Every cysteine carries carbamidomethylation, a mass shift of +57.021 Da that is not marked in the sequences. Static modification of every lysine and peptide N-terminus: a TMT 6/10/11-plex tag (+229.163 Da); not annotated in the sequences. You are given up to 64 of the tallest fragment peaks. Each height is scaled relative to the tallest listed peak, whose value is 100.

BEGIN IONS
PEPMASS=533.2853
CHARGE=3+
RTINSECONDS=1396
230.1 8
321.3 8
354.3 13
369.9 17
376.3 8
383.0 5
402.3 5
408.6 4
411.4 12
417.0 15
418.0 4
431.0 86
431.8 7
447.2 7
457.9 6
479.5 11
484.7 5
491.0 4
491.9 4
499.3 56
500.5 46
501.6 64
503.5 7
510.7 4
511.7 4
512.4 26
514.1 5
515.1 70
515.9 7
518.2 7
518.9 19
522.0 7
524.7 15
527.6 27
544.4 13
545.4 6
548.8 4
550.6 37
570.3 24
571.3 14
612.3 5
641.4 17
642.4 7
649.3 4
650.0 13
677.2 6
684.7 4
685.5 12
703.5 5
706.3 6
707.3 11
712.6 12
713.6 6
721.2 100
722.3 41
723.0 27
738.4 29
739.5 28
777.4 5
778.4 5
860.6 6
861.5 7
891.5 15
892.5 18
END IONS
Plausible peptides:
  AGSFGGAGGHAPGVAR 0.99
Modifications: only the fixed ones | Chemical formula: C66[13C]4H109N22[15N]O20 | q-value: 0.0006 | Protein: Heterogeneous nuclear ribonucleoprotein M (HNRNPM, P52272) | Measured neutral mass: 1596.834 Da | Cleavage: one end was not made by the enzyme | Order not fixed by the main ion series: A1-G6, G13-A15
Annotated peaks: y7++ (354.3); y8++ (383.0); y4+ (402.3); y9++ (411.4); y5+ (499.3); b10++ (515.1); precursor-H2O+++ (527.6); b11++ (550.6); y6+ (570.3); b6+ (706.3); y7+ (707.3); b15++ (712.6); b7+ (777.4); b9+ (891.5); y10+ (892.5)

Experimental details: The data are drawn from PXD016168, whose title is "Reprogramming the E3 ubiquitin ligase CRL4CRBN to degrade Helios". Origin (species): Homo sapiens. Sample details: run type: fraction series; strain: Jurkat; material: cells; health: T-cell acute lymphoblastic leukemia cell line; time: 4 hours; tmt channels: vehicle (DMSO) x3, ALV1 1 µM, ALV2 1 µM; fraction: 7. Protein cleavage by trypsin. Fragmentation was carried out by CID, with Orbitrap Fusion Lumos as the instrument. Expect fragment mass errors of up to 0.5 m/z.